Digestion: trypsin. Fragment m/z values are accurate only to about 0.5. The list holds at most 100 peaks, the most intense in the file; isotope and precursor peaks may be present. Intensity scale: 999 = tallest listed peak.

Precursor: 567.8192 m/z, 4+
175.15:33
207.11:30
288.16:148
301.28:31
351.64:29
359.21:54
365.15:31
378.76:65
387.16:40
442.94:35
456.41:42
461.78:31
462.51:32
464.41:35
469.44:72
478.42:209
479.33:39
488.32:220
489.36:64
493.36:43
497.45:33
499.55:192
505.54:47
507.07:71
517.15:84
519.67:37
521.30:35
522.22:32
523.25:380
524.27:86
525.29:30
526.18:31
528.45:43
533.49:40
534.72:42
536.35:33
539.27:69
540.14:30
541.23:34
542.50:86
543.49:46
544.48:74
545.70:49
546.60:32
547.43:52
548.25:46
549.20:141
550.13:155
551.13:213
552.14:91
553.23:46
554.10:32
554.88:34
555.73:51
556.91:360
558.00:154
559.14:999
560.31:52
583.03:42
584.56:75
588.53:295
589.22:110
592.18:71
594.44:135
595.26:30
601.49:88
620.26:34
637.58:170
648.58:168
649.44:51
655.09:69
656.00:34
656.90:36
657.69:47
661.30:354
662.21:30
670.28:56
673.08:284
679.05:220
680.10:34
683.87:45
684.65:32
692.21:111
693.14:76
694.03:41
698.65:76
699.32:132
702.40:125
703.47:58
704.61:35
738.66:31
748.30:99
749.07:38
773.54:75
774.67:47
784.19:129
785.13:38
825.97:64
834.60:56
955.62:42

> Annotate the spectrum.
175.15 → y1 +R
288.16 → y2 +I
359.21 → y3 +A
488.32 → y4 +E
601.49 → y5 +I
702.40 → y6 +T
773.54 → y7 +A
679.05 → y21(3+)
478.42 → b10(2+)
542.50 → b12(2+) +GA
692.21 → b15(2+) +VEA
784.19 → b17(2+) +IA
648.58 → y13-H2O(2+)
207.11 → a2
489.36 → y4+i
703.47 → y6+i
774.67 → y7+i

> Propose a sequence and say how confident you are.
* SFTGHLLGAAGAVEAIATIEAIR (very likely)

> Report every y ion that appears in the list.
y1, y2, y3, y4, y5, y6, y7 and y21.

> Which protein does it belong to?
3-oxoacyl-[acyl-carrier-protein] synthase 2 (fabF, A0A7Z7P4A4, Streptococcus agalactiae), residues 333 to 355.